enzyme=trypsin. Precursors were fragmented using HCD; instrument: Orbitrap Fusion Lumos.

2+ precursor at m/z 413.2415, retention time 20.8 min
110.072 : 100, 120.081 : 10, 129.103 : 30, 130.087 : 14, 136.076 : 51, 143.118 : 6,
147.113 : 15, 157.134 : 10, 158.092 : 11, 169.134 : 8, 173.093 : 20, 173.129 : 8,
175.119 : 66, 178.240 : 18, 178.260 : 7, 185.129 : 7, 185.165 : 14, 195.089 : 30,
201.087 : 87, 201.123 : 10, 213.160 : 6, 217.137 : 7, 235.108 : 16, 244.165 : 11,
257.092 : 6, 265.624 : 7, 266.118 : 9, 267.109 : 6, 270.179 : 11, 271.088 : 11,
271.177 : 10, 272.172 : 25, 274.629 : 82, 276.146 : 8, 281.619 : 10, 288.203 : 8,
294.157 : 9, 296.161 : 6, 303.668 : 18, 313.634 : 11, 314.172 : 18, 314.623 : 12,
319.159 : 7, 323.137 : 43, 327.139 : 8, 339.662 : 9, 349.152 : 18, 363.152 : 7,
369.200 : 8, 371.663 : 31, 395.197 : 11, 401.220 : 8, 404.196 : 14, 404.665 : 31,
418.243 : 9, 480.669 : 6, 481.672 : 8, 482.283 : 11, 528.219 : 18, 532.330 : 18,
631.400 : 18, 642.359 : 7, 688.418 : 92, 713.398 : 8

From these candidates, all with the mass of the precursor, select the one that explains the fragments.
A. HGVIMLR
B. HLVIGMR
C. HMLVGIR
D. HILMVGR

HGVIMLR, listed as A. For the b and y ions, the match counts are 7 for A, 2 for B, 3 for C and 2 for D.

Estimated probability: 0.98
Ion assignments: imm H (110.072), y6 (688.418), y1 (175.119), b2 (195.089), y4 (532.330), y5 (631.400), y1-NH3 (158.092), y2-NH3 (271.177), b3 (294.157), b3-H2O (276.146), y2 (288.203)